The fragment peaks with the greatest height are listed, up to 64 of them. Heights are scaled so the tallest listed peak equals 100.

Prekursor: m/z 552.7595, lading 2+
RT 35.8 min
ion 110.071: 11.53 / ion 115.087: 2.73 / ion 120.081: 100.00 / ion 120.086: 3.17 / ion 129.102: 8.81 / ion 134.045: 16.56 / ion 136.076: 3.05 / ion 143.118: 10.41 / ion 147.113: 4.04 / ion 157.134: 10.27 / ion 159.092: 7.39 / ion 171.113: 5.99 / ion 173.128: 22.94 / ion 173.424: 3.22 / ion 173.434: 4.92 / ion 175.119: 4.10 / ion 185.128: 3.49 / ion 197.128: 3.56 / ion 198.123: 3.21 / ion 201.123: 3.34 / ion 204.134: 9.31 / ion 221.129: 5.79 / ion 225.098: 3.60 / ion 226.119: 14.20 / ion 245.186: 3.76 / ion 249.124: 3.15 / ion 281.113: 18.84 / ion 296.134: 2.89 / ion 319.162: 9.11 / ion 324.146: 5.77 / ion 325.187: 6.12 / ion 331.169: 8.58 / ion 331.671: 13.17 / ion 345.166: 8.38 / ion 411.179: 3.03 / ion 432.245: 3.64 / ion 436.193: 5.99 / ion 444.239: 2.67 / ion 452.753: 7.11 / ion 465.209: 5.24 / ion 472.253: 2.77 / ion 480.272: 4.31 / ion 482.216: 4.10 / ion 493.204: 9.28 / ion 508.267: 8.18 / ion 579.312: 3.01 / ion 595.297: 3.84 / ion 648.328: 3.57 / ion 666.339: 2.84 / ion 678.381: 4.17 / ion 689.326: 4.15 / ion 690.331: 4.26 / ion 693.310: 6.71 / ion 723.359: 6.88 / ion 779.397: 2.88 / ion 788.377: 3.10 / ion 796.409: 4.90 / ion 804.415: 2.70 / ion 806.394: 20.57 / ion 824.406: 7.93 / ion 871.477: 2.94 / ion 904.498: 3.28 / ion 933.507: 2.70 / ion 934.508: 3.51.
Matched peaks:
| m/z | ion |
|---|---|
| 134.045 | y1 +D |
| 281.113 | y2 +F |
| 185.128 | b2 +LA |
| 508.267 | b4 +WH |
| 595.297 | b5 +S |
| 666.339 | b6 +A |
| 723.359 | b7 +G |
| 824.406 | b8 +T |
| 648.328 | b6-H2O |
| 806.394 | b8-H2O |
| 157.134 | a2 |
| 480.272 | a4 |
| 796.409 | a8 |
| 221.129 | TF-CO internal |
| 225.098 | HS internal |
| 249.124 | TF internal |
| 296.134 | HSA internal |
| 324.146 | WH internal |
| 411.179 | WHS internal |
| 482.216 | AWHS internal |
| 110.071 | immonium H |
| 120.081 | immonium F |
| 159.092 | immonium W |
Top candidate: LAWHSAGTFD (0.99)
PTMs: none; Intensity explained: 52%; Backbone bonds with an ion: 7 of 9; Neutral mass: 1103.504 Da; Termini: one end was not made by the enzyme

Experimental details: Protein cleavage by trypsin. The instrument was Orbitrap Fusion, and the fragmentation method was HCD.